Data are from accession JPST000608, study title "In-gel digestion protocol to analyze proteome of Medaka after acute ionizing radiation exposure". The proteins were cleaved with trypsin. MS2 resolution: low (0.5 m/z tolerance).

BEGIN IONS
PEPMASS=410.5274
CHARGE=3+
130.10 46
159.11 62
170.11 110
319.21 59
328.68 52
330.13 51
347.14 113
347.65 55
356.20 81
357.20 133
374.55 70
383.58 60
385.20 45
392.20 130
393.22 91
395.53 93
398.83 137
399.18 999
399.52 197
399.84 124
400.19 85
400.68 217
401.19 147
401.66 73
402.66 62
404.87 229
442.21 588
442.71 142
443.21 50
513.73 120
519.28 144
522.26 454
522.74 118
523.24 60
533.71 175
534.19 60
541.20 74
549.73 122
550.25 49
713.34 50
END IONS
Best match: WC[Carbamidomethyl]AVGHAETAK, 0.99
Modifications: carbamidomethylation on C2
Calculated monoisotopic mass: 1228.5659 Da
Error: -4.5 ppm
Explained intensity: 33%
Bonds covered: 5 of 10
Order not shown by the fragments: A3-V4, A7-K11
Matched peaks: 130.10 is y1-NH3 | 328.68 is y6^2 | 347.14 is b2 | 356.20 is b6^2 | 357.20 is y7^2 | 404.87 is p-H2O^3 | 442.21 is y9^2 | 519.28 is y5 | 522.26 is y10^2 | 713.34 is y7